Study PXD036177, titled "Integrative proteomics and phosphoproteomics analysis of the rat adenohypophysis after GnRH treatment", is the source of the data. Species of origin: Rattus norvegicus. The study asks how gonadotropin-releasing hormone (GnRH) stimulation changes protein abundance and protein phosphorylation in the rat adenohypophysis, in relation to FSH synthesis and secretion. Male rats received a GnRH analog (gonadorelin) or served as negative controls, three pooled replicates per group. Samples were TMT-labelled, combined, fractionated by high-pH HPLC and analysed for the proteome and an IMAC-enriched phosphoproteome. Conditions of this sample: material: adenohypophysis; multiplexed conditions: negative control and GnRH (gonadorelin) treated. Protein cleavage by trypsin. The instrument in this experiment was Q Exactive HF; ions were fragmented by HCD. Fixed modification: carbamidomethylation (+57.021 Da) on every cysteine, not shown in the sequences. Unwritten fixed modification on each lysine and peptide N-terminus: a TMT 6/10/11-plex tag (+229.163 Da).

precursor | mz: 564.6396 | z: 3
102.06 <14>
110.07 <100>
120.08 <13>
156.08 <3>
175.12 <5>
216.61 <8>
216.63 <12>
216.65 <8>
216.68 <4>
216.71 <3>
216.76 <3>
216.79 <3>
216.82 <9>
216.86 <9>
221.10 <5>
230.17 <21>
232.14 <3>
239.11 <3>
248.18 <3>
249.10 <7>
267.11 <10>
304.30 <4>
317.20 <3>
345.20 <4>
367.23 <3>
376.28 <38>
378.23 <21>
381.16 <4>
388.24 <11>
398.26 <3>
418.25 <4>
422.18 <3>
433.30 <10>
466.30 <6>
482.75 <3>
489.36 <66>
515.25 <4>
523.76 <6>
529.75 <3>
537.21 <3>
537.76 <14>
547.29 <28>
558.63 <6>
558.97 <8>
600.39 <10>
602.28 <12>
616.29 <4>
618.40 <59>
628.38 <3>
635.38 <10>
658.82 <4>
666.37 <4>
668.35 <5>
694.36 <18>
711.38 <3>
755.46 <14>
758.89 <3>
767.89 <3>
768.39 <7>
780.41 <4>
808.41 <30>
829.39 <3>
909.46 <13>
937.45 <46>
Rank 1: STEFNEHELK - secure, 99%
PTMs: only the fixed ones; Formula: C69[13C]8H120N16[15N]2O24; Calculated mass: 1690.8932 Da; Bonds covered: 9 of 9; Source protein: Visinin-like protein 1 (Vsnl1, P62762); Location: 19-28; Protein's organism: Rattus norvegicus; Observed mass: 1690.897 Da; Residues the ladder does not order: none
Matched peaks:
m/z 376.28: y1
m/z 489.36: y2
m/z 618.40: y3
m/z 755.46: y4
m/z 378.23: y4^2
m/z 317.20: b1
m/z 418.25: b2
m/z 547.29: b3
m/z 694.36: b4
m/z 808.41: b5
m/z 937.45: b6
m/z 537.76: b7^2
m/z 602.28: b8^2
m/z 658.82: b9^2
m/z 600.39: y3-18
m/z 666.37: a4
m/z 780.41: a5
m/z 909.46: a6
m/z 558.63: precursor-18^3
m/z 558.97: precursor-17^3
m/z 239.11: int. EH-28
m/z 249.10: int. EH-18
m/z 267.11: int. EH
m/z 102.06: imm. E
m/z 110.07: imm. H
m/z 120.08: imm. F
m/z 230.17: tag ion